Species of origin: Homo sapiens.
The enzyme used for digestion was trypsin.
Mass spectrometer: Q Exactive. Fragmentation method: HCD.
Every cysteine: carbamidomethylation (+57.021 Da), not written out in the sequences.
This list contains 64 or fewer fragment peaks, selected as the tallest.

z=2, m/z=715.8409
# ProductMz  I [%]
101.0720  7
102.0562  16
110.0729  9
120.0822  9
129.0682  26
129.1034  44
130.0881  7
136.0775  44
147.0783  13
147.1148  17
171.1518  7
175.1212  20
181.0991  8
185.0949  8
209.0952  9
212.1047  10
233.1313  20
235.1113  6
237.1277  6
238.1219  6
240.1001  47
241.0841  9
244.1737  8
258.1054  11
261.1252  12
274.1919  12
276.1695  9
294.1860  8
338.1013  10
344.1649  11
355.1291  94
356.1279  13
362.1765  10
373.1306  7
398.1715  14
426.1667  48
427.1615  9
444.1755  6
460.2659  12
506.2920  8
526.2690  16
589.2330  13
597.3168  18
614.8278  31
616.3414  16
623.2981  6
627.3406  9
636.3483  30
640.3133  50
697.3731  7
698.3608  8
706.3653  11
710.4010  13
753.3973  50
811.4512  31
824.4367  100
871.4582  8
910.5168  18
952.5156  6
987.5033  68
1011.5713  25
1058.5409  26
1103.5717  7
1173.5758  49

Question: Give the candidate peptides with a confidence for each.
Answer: EQDAYAINSYTR
Confidence: firm, 99%
Alternatives: -

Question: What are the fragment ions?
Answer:
101.0720 → immonium Q
102.0562 → a1
136.0775 → immonium Y
175.1212 → y1
235.1113 → int AY
240.1001 → b2-H2O
241.0841 → b2-NH3
276.1695 → y2
355.1291 → b3-H2O
426.1667 → b4-H2O
444.1755 → b4
526.2690 → y4
589.2330 → b5-H2O
640.3133 → y5
753.3973 → y6
824.4367 → y7
987.5033 → y8
1058.5409 → y9
1173.5758 → y10

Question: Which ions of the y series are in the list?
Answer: y1, y2, y4, y5, y6, y7, y8, y9 and y10.

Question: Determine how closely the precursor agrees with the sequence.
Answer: m/z (calc) = 715.8310; error = +13.9 ppm.

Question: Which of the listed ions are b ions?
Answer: b4.

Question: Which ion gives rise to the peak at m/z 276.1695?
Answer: Peak at m/z 276.1695, assigned y2: the last 2 residues (TR), charge 1+.